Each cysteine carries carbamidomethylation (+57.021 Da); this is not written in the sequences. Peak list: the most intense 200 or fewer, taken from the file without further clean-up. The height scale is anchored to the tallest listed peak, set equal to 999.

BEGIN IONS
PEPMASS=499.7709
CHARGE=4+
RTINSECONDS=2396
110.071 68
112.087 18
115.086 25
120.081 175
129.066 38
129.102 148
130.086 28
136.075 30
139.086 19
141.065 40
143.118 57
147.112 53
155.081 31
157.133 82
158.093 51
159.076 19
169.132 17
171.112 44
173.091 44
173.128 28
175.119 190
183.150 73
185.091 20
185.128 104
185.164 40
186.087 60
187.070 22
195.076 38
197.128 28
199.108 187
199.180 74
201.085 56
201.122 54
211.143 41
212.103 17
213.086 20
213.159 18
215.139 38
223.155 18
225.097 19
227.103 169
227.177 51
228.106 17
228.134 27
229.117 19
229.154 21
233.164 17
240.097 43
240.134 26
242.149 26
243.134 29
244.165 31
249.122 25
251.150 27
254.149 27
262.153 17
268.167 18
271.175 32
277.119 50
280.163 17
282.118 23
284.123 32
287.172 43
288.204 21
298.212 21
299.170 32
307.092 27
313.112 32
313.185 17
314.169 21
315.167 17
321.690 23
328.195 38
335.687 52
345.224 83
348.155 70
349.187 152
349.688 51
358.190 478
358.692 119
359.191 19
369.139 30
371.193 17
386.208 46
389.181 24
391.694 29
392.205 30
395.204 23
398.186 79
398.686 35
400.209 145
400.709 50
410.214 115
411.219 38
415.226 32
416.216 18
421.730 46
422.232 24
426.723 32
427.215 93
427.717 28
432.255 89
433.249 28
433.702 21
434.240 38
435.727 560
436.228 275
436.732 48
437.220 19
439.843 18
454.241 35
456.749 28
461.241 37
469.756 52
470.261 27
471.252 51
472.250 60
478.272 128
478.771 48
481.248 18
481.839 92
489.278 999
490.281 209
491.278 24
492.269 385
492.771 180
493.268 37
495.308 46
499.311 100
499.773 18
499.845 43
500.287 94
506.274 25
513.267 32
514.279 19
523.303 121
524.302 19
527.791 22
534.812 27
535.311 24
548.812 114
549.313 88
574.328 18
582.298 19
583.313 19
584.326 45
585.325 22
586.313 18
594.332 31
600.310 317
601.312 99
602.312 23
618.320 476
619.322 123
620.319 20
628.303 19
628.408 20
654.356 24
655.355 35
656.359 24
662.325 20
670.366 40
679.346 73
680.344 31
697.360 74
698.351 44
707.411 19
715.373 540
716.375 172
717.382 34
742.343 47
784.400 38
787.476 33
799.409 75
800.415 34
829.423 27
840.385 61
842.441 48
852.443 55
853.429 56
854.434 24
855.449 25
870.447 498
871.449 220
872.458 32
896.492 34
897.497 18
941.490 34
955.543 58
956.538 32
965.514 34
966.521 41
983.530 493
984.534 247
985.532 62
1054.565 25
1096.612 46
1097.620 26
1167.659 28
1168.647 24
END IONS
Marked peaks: {"175.119": "y(1) +R", "288.204": "y(2) +L", "345.224": "y(3) +G", "432.255": "y(4) +S", "489.278": "y(5) +G", "618.320": "y(6) +E", "715.373": "y(7) +P", "358.190": "y(7)^2", "829.423": "y(8) +N", "410.214": "b(4)", "523.303": "b(5) +I", "262.153": "b(5)^2", "670.366": "b(6) +F", "335.687": "b(6)^2", "799.409": "b(7) +E", "400.209": "b(7)^2", "870.447": "b(8) +A", "435.727": "b(8)^2", "983.530": "b(9) +L", "492.269": "b(9)^2", "1096.612": "b(10) +L", "548.812": "b(10)^2", "1167.659": "b(11) +A", "584.326": "b(11)^2", "158.093": "y(1)-NH3", "271.175": "y(2)-NH3", "328.195": "y(3)-NH3", "415.226": "y(4)-NH3", "472.250": "y(5)-NH3", "600.310": "y(6)-H2O", "697.360": "y(7)-H2O", "698.351": "y(7)-NH3", "349.187": "y(7)-H2O^2", "392.205": "b(4)-H2O", "506.274": "b(5)-NH3", "391.694": "b(7)-NH3^2", "852.443": "b(8)-H2O", "426.723": "b(8)-H2O^2", "427.215": "b(8)-NH3^2", "965.514": "b(9)-H2O", "499.773": "prec^4", "143.118": "internal-GL-CO", "157.133": "internal-AL-CO", "159.076": "internal-EG-CO", "171.112": "internal-GL", "173.091": "internal-EA-CO", "185.128": "internal-AL", "186.087": "internal-AN", "187.070": "internal-EG", "199.108": "internal-PE-CO", "199.180": "internal-LL-CO", "201.085": "internal-EA", "212.103": "internal-NP", "223.155": "internal-HI-CO", "225.097": "internal-SH", "227.103": "internal-PE", "227.177": "internal-LL", "249.122": "internal-FE-CO", "251.150": "internal-HI", "277.119": "internal-FE", "282.118": "internal-GSH", "284.123": "internal-PEG", "298.212": "internal-ALL", "299.170": "internal-LAN", "314.169": "internal-EAL", "315.167": "internal-GSGL", "348.155": "internal-FEA", "395.204": "internal-GSHI", "461.241": "internal-IFEA", "110.071": "imm H", "112.087": "imm R-NH3", "120.081": "imm F", "228.106": "internal-PE 13C", "349.688": "y(7)-H2O^2 13C", "358.692": "y(7)^2 13C", "359.191": "y(7)^2 13C2", "400.709": "b(7)^2 13C", "411.219": "b(4) 13C", "427.717": "b(8)-NH3^2 13C", "436.228": "b(8)^2 13C", "436.732": "b(8)^2 13C2", "490.281": "y(5) 13C", "492.771": "b(9)^2 13C", "493.268": "b(9)^2 13C2", "524.302": "b(5) 13C", "549.313": "b(10)^2 13C", "601.312": "y(6)-H2O 13C", "602.312": "y(6)-H2O 13C2", "619.322": "y(6) 13C", "620.319": "y(6) 13C2", "716.375": "y(7) 13C", "717.382": "y(7) 13C2", "800.415": "b(7) 13C", "871.449": "b(8) 13C", "872.458": "b(8) 13C2", "966.521": "b(9)-H2O 13C", "984.534": "b(9) 13C", "985.532": "b(9) 13C2", "1097.620": "b(10) 13C"}
Best candidate: KGSHIFEALLANPEGSGLR
Confidence: 0.99
Modifications: none
Calculated monoisotopic mass: 1995.0538 Da
Error: +0.4 ppm
Matched intensity: 75%
Cleavages seen: 15 of 18
Residues the ladder does not order: K1-H4

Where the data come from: Conditions of this sample: run type: standard. Fragmented using HCD. The sample consists of synthetic peptides.